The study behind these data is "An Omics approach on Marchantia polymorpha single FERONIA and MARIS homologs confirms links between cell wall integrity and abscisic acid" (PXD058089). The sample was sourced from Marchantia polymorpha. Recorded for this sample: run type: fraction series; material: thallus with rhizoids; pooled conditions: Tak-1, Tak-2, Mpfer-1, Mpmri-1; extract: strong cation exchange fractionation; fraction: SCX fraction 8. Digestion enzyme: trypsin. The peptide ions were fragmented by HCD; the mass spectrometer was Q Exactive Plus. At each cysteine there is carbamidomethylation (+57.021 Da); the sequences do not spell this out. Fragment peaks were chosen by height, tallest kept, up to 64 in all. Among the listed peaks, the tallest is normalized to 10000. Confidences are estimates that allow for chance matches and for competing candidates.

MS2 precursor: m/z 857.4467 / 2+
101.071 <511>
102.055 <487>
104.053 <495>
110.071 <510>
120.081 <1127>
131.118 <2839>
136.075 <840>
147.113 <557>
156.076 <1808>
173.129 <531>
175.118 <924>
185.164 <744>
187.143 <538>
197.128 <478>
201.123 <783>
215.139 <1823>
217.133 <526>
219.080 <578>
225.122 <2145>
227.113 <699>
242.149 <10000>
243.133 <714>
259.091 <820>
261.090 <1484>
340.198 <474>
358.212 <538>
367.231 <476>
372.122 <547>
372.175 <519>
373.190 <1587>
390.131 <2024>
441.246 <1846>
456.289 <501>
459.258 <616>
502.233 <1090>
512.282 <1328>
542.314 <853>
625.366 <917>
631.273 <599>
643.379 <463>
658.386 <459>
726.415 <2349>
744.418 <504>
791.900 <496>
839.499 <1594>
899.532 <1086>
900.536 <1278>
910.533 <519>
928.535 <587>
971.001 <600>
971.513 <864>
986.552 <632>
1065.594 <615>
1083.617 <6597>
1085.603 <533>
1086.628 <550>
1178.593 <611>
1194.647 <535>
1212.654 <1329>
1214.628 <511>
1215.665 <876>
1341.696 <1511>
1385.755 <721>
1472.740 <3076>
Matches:
* LQMEEPFLTLATLAH, near certain
PTMs: none; Theoretical neutral mass: 1712.8807 Da; Share of listed intensity explained: 73%; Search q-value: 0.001; Specificity: one end was not made by the enzyme
Ion assignments:
y1+: 156.08
y2+: 227.11
y3+: 340.20
y4+: 441.25
y5+: 512.28
y6+: 625.37
y7+: 726.42
y8+: 839.50
y9+: 986.55
y10+: 1083.62
y10++: 542.31
y11+: 1212.65
y12+: 1341.70
y13+: 1472.74
b2+: 242.15
b3+: 373.19
b4+: 502.23
b5+: 631.27
y10-H2O+: 1065.59
y11-H2O+: 1194.65
y14-H2O++: 791.90
b2-NH3+: 225.12
internal LT-CO: 187.14
internal LT-H2O: 197.13
internal LT: 215.14
internal EE: 259.09
internal ME: 261.09
internal PFL: 358.21
internal MEE-H2O: 372.12
internal MEE: 390.13
internal PFLT: 459.26
internal PFLTLA: 643.38
imm Q: 101.07
imm E: 102.06
imm M: 104.05
imm H: 110.07
imm F: 120.08